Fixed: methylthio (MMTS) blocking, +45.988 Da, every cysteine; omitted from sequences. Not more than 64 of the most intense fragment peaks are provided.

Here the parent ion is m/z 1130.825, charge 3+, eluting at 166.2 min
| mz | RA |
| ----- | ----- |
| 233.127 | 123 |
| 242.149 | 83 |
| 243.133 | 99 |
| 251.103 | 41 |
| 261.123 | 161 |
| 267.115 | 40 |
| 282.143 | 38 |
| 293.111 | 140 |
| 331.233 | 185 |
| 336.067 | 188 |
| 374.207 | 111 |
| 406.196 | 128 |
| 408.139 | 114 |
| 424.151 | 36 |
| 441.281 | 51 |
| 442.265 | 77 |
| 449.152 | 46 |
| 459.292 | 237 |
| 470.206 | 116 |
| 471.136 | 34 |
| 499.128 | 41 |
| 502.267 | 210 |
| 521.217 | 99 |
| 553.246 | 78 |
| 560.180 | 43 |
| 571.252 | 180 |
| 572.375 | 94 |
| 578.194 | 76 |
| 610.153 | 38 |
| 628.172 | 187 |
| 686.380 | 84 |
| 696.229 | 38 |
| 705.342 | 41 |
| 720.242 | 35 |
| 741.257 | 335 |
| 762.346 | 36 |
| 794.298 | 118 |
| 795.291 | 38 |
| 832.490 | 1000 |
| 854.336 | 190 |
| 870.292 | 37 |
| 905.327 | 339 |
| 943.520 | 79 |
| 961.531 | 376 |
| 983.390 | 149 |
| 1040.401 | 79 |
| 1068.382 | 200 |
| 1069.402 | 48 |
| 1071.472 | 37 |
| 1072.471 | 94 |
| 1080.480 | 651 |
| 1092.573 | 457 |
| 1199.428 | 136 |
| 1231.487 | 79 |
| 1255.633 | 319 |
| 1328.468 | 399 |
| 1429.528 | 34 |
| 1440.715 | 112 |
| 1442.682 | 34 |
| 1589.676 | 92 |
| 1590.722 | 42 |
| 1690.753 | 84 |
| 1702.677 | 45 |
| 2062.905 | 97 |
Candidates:
  CADYELLEFTPPSGMTCGQYMEPYLQLAK (confident, 99%)
Modified residues: only the fixed ones; Intensity explained: 74%; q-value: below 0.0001; Protein match: Pleiotropic ABC efflux transporter of multiple drugs (PDR5, P33302); Residues: 1411-1439; Taxon: Saccharomyces cerevisiae; Observed mass: 3389.453 Da
Peak assignments: 233.127 (int(PY-28)), 242.149 (int(LQ)), 243.133 (int(EL)), 261.123 (int(PY)), 282.143 (int(PPS)), 293.111 (int(YE)), 331.233 (y3), 336.067 (b3), 374.207 (int(PYL)), 406.196 (int(YEL)), 408.139 (int(DYE)), 424.151 (int(YME)), 441.281 (y4-18), 442.265 (y4-17), 459.292 (y4), 470.206 (int(PPSGM)), 471.136 (a4), 499.128 (b4), 502.267 (int(PYLQ)), 571.252 (int(PPSGMT)), 572.375 (y5), 628.172 (b5), 686.380 (int(PYLQLA)), 741.257 (b6), 832.490 (y7), 854.336 (b7), 943.520 (y8-18), 961.531 (y8), 983.390 (b8), 1071.472 (y19-18^2), 1080.480 (y19^2), 1092.573 (y9), 1231.487 (b10), 1255.633 (y10), 1440.715 (y12), 1690.753 (y14), 2062.905 (y18)

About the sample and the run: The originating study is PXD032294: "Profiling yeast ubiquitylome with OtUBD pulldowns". Taxonomy: Saccharomyces cerevisiae. The sample: material: whole cell lysate, affinity pulldown eluate; medium: YPD; time: mid-exponential phase. Protease: trypsin. The experiment used Q Exactive as its mass spectrometer.